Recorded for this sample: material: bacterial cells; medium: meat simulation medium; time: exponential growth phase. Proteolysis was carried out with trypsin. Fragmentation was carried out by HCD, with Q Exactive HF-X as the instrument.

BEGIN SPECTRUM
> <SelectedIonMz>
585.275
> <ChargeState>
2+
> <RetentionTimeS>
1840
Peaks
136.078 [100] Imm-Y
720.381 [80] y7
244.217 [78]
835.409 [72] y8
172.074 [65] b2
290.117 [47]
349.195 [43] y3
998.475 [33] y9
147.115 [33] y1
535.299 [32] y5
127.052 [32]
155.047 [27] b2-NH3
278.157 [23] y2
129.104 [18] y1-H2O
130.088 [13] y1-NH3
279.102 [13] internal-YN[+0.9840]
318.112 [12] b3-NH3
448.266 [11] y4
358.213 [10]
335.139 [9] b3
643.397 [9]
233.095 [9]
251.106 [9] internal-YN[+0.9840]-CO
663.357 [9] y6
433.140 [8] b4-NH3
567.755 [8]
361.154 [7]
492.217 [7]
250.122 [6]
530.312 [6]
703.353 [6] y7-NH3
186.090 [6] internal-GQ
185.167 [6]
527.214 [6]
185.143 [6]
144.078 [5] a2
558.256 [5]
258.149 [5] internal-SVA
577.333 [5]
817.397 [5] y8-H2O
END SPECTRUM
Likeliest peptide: GNYN[+0.9840]GQSVAMK
P(correct): 99%
Mods: deamidation on N4
Theoretical neutral mass: 1168.5183 Da
Backbone bonds with an ion: 9 of 10
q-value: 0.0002
Precursor neutral mass: 1168.535 Da
Residues whose order the peaks leave open: G1-N2